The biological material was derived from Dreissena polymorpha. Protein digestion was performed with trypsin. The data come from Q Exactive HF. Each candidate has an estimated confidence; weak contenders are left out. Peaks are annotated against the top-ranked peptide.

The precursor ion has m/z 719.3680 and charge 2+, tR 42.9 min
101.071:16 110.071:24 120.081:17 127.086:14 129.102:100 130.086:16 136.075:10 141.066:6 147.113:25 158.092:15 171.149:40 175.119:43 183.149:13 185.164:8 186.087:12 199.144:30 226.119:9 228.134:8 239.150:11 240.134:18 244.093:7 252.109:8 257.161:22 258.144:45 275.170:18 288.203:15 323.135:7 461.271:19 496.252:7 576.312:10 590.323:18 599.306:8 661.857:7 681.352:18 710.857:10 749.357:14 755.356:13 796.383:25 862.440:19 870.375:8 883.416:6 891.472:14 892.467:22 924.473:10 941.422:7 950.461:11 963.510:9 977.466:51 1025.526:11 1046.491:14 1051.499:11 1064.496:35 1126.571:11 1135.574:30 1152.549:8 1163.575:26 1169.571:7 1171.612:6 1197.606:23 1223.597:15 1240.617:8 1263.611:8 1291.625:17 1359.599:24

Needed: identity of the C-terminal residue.
K, that is, lysine.

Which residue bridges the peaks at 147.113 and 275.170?
Here the gap is 128.057, a match for glutamine (Q) with its residue mass of 128.059.

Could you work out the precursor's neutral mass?
That works out to 1436.721 Da: (m/z − 1.00728) × 2.

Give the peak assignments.
y1 +K 147.113, y2 +Q 275.170, y4 +SV 461.271, y11++ 661.857, b6 749.357, b7 +L 862.440, b8 +D 977.466, b9 +S 1064.496, b10 +V 1163.575, b11 +Q 1291.625, y1-H2O 129.102, y1-NH3 130.086, y2-H2O 257.161, y2-NH3 258.144, b9-H2O 1046.491, a10 1135.574, precursor-NH3++ 710.857, imm. Q 101.071, imm. Y 136.075

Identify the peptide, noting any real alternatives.
- DSNRYLLDSVQK: 0.99

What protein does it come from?
glutamate dehydrogenase [NAD(P)(+)] (DPMN_024306, A0A9D4LPJ0), residues 446 to 457.